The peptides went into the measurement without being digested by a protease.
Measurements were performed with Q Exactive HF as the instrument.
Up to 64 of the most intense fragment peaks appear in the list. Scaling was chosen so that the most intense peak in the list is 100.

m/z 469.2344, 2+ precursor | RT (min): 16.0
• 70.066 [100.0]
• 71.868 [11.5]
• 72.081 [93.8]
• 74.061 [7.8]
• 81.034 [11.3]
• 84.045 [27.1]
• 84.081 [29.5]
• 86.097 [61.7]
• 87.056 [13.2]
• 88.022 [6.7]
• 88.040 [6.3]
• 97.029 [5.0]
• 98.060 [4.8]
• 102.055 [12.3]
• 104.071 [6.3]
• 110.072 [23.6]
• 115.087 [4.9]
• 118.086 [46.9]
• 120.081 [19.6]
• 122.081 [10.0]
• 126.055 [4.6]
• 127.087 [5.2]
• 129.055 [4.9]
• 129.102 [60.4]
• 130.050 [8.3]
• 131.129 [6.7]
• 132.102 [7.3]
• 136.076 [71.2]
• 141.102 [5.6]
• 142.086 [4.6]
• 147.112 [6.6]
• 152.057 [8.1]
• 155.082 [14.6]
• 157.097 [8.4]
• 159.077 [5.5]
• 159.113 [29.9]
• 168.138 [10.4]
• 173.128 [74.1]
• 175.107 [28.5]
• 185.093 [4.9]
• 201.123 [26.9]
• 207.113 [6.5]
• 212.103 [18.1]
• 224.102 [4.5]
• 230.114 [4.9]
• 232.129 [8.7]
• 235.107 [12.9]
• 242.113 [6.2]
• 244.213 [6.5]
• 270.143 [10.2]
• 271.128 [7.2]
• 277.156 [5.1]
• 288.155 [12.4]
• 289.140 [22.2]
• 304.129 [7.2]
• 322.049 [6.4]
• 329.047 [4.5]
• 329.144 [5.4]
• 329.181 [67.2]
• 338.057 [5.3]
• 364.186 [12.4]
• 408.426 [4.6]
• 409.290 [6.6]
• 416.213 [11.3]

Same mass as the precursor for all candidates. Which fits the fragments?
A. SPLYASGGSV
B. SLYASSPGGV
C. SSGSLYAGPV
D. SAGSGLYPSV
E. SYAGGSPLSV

Candidate B: SLYASSPGGV. In terms of matched b and y ions, the counts are 2 for A, 7 for B, 1 for C, 2 for D and 1 for E.

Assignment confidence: near certain
Marked peaks: immonium P (70.066) | immonium V (72.081) | immonium L/I (86.097) | y1 (118.086) | int. PG-CO (127.087) | immonium Y (136.076) | int. PG (155.082) | y2-H2O (157.097) | int. AS (159.077) | a2 (173.128) | y2 (175.107) | int. SP (185.093) | b2 (201.123) | int. YA-CO (207.113) | int. PGG (212.103) | int. SPG-H2O (224.102) | y3 (232.129) | int. YA (235.107) | int. SPG (242.113) | int. LY (277.156) | int. SSPG (329.144) | y4 (329.181) | b3 (364.186) | y5 (416.213)